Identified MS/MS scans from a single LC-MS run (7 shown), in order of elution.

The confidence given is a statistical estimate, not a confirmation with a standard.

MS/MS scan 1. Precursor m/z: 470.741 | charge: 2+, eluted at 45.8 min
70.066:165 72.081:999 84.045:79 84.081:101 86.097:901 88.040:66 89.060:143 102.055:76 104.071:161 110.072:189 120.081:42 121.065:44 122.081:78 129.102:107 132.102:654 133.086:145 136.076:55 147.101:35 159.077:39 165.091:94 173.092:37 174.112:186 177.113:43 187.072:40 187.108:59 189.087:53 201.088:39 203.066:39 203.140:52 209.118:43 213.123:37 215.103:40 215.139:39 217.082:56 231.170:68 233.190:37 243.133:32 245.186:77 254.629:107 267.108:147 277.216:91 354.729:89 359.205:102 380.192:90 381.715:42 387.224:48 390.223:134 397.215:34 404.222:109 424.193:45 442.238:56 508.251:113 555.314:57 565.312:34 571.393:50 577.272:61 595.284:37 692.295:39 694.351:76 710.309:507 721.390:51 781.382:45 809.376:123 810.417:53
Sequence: HEIQSDVL 99%
Measured neutral mass: 939.467 Da
Explained peaks:
mz,ion
72.08,V immonium
84.05,E-18 immonium
86.10,L/I immonium
88.04,D immonium
102.06,E immonium
110.07,H immonium
132.10,y(1)
187.11,internal DV-28
203.07,internal SD
215.10,internal DV
215.14,internal EI-28
231.17,y(2)
243.13,internal EI
254.63,b(4)^2+
267.11,b(2)
380.19,b(3)
508.25,b(4)
577.27,b(5)-18
595.28,b(5)
692.30,b(6)-18
710.31,b(6)
781.38,a(7)
809.38,b(7)

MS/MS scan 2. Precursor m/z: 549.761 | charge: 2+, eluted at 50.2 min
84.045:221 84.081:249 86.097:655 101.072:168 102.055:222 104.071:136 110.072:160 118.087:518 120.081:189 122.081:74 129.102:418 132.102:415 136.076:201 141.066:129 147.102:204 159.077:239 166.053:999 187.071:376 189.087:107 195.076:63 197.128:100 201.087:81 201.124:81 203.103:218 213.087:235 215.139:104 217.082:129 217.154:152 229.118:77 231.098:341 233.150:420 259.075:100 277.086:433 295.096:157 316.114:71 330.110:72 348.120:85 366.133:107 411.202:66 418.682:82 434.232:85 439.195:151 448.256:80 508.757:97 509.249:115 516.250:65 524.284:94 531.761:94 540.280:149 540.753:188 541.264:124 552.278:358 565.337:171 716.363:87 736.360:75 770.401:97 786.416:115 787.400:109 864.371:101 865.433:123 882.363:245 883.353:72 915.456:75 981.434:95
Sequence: QEKFSLAEM[+15.9949] 90%
Measured neutral mass: 1097.507 Da
Explained peaks:
mz,ion
84.05,E-18 immonium
84.08,K-17 immonium
86.10,L/I immonium
101.07,a(1)
102.06,E immonium
120.08,F immonium
166.05,y(1)
231.10,y(2)-64
277.09,y(2)-18
295.10,y(2)
348.12,y(3)-18
366.13,y(3)
516.25,b(4)-17
540.75,p-18^2+
716.36,b(6)-17
786.42,b(7)-18
787.40,b(7)-17
915.46,b(8)-18

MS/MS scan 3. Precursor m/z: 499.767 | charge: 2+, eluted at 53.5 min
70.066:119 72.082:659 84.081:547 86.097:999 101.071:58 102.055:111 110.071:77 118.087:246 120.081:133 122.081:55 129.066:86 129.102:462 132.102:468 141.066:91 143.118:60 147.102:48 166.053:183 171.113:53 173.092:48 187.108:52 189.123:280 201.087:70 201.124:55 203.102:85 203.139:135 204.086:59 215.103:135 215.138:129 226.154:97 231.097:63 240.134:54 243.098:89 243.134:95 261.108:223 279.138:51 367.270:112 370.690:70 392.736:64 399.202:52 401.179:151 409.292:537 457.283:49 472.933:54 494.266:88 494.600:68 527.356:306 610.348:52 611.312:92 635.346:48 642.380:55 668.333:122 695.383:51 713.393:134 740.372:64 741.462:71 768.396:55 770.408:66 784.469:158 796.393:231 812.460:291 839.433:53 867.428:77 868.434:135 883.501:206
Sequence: REDPIGAGAL 99%
Measured neutral mass: 997.519 Da
Explained peaks:
mz,ion
70.07,P immonium
86.10,L/I immonium
102.06,E immonium
132.10,y(1)
203.14,y(2)
401.18,b(3)
611.31,b(5)
668.33,b(6)
695.38,y(8)-18
713.39,y(8)
768.40,a(8)
796.39,b(8)
839.43,a(9)
867.43,b(9)

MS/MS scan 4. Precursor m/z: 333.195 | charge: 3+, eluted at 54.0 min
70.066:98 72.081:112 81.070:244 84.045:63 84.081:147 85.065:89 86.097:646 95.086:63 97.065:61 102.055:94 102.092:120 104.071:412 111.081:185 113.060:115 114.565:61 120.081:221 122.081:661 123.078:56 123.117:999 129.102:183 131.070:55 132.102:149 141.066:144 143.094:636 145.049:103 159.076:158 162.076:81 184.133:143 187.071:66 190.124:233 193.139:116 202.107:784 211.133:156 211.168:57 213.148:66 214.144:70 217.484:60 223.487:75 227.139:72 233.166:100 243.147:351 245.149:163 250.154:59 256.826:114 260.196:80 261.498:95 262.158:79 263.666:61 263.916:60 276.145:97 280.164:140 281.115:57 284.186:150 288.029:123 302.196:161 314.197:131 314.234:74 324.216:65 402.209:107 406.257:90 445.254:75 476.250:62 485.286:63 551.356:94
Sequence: GEFLYKKL 90%
Measured neutral mass: 996.563 Da
Explained peaks:
mz,ion
84.05,E-18 immonium
84.08,K-17 immonium
86.10,L/I immonium
102.06,E immonium
120.08,F immonium
132.10,y(1)
159.08,a(2)
187.07,b(2)
260.20,y(2)
406.26,y(6)^2+
551.36,y(4)

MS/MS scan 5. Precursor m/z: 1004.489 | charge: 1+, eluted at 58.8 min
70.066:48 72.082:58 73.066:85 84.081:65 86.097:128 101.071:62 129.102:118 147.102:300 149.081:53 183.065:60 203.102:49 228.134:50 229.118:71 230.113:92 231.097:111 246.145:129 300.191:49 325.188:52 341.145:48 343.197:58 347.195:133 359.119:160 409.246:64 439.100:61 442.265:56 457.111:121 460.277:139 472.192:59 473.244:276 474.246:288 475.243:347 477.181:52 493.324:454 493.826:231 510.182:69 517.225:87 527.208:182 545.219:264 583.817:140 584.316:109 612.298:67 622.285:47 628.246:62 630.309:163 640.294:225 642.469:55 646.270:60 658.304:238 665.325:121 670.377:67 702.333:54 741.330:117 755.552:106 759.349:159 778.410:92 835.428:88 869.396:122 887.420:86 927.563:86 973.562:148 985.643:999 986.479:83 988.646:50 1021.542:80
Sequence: GEGDSVITQV 99%
Measured neutral mass: 1003.482 Da
Explained peaks:
mz,ion
72.08,V immonium
86.10,L/I immonium
101.07,Q immonium
228.13,y(2)-18
246.15,y(2)
300.19,internal SVI
325.19,internal ITQ-18
343.20,internal ITQ
347.20,y(3)
359.12,b(4)
442.27,y(4)-18
460.28,y(4)
517.23,a(6)
527.21,b(6)-18
545.22,b(6)
630.31,a(7)
640.29,b(7)-18
658.30,b(7)
759.35,b(8)
869.40,b(9)-18
887.42,b(9)
986.48,p-18

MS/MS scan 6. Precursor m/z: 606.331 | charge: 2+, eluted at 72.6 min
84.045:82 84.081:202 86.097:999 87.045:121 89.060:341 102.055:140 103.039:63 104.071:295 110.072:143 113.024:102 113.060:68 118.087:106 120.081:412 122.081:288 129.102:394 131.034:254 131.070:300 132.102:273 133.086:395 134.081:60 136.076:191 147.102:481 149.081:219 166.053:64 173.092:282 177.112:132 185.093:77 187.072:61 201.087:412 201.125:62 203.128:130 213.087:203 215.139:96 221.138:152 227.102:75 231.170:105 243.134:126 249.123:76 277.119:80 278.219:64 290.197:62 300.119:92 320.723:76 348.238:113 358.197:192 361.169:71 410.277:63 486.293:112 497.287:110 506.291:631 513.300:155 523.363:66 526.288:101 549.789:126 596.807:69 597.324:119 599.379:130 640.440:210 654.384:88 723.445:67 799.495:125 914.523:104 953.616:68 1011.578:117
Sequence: AEPDSILKPEL 99%
Measured neutral mass: 1210.647 Da
Explained peaks:
mz,ion
84.05,E-18 immonium
84.08,K-17 immonium
86.10,L/I immonium
102.06,E immonium
132.10,y(1)
173.09,a(2)
201.09,b(2)
243.13,y(2)-18
300.12,internal PDS
358.20,y(3)
486.29,y(4)
497.29,y(9)-18^2+
506.29,y(9)^2+
526.29,internal PDSIL
597.32,p-18^2+
599.38,y(5)
654.38,internal PDSILK
799.50,y(7)
914.52,y(8)
1011.58,y(9)

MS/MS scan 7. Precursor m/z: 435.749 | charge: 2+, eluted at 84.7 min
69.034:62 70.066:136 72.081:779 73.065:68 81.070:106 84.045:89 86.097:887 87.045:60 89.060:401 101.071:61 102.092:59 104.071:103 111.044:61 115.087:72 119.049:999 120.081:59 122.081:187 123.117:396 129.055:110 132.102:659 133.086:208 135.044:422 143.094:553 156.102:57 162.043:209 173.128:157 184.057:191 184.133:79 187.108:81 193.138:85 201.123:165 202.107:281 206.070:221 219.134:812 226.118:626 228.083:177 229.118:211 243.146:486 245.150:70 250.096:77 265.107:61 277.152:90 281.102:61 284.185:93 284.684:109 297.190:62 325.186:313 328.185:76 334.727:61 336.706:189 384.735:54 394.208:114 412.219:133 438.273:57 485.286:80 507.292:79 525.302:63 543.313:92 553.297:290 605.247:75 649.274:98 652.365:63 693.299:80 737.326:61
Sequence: LDVPQVSL 99%
Measured neutral mass: 869.483 Da
Explained peaks:
mz,ion
70.07,P immonium
72.08,V immonium
84.05,Q-17 immonium
86.10,L/I immonium
101.07,Q immonium
132.10,y(1)
201.12,a(2)
219.13,y(2)
229.12,b(2)
325.19,internal VPQ
328.19,b(3)
412.22,internal PQVS
525.30,y(5)-18
543.31,y(5)
553.30,b(5)
652.37,b(6)

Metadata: Biological source: Homo sapiens. The study asks how the aminopeptidase ERAP2 shapes the peptide repertoire presented by HLA-B*40:02, an MHC class I allele linked to ankylosing spondylitis. HLA-B*40:02-bound peptides from wild-type and CRISPR ERAP2-knockout C1R-B*40:02 transfectant cells were compared by label-free quantitative LC-MS/MS, with three independent preparations per cell line. Recorded for this sample: strain: HMy2.C1R transfected with HLA-B*40:02; material: B lymphoblastoid cells; extract: HLA class I-bound peptides (W6/32 immunoaffinity, acid elution). The samples were not digested with a protease. Acquired on Q Exactive with HCD.